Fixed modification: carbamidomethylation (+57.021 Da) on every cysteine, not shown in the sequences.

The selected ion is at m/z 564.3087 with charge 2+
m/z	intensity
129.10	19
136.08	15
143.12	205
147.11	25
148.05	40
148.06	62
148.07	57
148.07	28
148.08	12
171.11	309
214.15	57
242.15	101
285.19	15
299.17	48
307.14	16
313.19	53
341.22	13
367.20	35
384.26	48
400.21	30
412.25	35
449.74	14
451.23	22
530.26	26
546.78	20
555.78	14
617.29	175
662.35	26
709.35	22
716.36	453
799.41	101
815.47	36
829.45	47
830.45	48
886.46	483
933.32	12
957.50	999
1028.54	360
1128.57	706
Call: VAAGIVSYGYK
Estimated probability: 99%
Modified residues: none
Cleavages seen: 9 of 10
Protein's organism: Mus musculus
Observed mass: 1126.603 Da
Order not shown by the fragments: G9-Y10
Assigned peaks: y1 at 147.11; y3 at 367.20; y4 at 530.26; y5 at 617.29; y6 at 716.36; y7 at 829.45; y8 at 886.46; y9 at 957.50; y10 at 1028.54; b2 at 171.11; b3 at 242.15; b4 at 299.17; b5 at 412.25; y1-H2O at 129.10; a2 at 143.12; a3 at 214.15; a5 at 384.26; internal AAGI at 313.19; internal AGIV at 341.22; immonium Y at 136.08; y7 13C at 830.45

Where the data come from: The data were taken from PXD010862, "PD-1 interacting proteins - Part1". Source species: Mus musculus. Conditions of this sample: material: CD4+ effector T cells; extract: Strep-Tactin affinity purification of PD-1 complexes. The digestion used trypsin. Which instrument? Orbitrap Fusion Lumos. Multiply charged fragments may be listed at their singly charged m/z, since the data were charge-deconvoluted.